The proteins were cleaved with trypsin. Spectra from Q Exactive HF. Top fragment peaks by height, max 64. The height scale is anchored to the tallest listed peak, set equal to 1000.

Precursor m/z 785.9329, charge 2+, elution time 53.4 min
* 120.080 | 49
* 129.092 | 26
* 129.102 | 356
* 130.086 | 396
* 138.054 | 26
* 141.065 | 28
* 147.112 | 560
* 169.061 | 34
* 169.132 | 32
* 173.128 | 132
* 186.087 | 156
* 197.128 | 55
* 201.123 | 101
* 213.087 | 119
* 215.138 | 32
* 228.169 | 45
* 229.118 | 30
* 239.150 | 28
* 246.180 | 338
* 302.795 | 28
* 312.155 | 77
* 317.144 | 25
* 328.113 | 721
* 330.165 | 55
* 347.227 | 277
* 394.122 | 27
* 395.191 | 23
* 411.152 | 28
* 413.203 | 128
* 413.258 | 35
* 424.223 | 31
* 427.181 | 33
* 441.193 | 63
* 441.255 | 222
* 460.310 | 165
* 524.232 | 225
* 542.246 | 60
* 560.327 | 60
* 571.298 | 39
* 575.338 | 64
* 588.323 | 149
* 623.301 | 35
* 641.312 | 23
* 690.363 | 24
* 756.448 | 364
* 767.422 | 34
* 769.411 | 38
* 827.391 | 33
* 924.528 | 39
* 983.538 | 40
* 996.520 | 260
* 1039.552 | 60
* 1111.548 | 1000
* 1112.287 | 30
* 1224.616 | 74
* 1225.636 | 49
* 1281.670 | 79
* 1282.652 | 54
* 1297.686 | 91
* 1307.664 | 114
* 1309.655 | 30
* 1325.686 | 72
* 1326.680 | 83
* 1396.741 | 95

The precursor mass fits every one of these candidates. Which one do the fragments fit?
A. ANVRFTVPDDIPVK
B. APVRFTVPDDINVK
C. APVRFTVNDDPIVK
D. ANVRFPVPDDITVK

Option D. Counting the matched b and y ions gives 7 for A, 4 for B, 3 for C and 13 for D.

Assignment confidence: near certain, 99%
Ion assignments:
  147.112 y1
  246.180 y2
  347.227 y3
  460.310 y4
  575.338 y5
  690.363 y6
  983.538 y9
  186.087 b2
  441.255 b4
  588.323 b5
  996.520 b9
  1111.548 b10
  1325.686 b12
  129.102 y1-H2O
  130.086 y1-NH3
  228.169 y2-H2O
  769.411 y7-H2O
  169.061 b2-NH3
  571.298 b5-NH3
  767.422 b7-NH3
  1307.664 b12-H2O
  413.258 a4
  560.327 a5
  1297.686 a12
  169.132 PV-CO internal
  173.128 TV-CO internal
  197.128 PV internal
  201.123 TV internal
  213.087 PD internal
  215.138 IT internal
  229.118 DI internal
  312.155 VPD internal
  328.113 PDD internal
  330.165 DIT internal
  427.181 VPDD internal
  441.193 PDDI internal
  524.232 PVPDD internal
  542.246 PDDIT internal
  641.312 PDDITV internal
  120.080 immonium F
  1326.680 b12 isotope